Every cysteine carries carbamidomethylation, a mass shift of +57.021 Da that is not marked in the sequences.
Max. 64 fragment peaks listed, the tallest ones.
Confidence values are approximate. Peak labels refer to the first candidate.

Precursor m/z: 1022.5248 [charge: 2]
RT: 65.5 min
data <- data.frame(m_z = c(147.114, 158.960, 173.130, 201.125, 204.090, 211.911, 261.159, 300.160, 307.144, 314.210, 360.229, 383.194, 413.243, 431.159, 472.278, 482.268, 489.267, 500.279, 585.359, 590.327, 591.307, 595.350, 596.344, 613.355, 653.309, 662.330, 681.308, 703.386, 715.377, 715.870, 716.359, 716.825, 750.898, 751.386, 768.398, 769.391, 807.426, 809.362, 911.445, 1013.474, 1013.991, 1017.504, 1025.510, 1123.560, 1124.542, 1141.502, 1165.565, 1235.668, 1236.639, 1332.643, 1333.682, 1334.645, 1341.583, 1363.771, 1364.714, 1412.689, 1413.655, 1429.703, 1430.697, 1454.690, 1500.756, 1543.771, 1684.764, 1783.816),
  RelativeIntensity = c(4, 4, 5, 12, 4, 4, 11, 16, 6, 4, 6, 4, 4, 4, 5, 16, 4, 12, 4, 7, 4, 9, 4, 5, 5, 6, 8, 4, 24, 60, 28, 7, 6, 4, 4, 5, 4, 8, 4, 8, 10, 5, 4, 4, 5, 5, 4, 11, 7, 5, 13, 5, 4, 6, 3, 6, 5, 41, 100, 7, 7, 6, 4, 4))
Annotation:
m/z 147.114: y1+
m/z 261.159: y2+
m/z 360.229: y3+
m/z 489.267: y4+
m/z 703.386: y6+
m/z 1235.668: y11+
m/z 1500.756: y13+
m/z 750.898: y13++
m/z 807.426: y14++
m/z 431.159: b6+
m/z 681.308: b8+
m/z 809.362: b9+
m/z 1141.502: b12+
m/z 1454.690: b15+
m/z 1684.764: b17+
m/z 1013.991: prec-NH3++
Match: SGGGGDIHQGFQSLLTEVNK (confident)
Mods: none
Formula: C87H138N26O31
Backbone bonds with an ion: 11 of 19
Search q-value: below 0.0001
Source protein: Serpin B6 (SERPINB6, P35237)
Protein positions: 62-81
Neutral mass: 2043.035 Da

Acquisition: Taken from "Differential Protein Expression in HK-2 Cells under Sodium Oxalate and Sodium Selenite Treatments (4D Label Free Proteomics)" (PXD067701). This one is from Homo sapiens. Sample details: strain: HK-2; material: cells; treatment: sodium oxalate. The proteins had been digested by trypsin. The mass spectrometer used was Q Exactive, with HCD as the fragmentation method.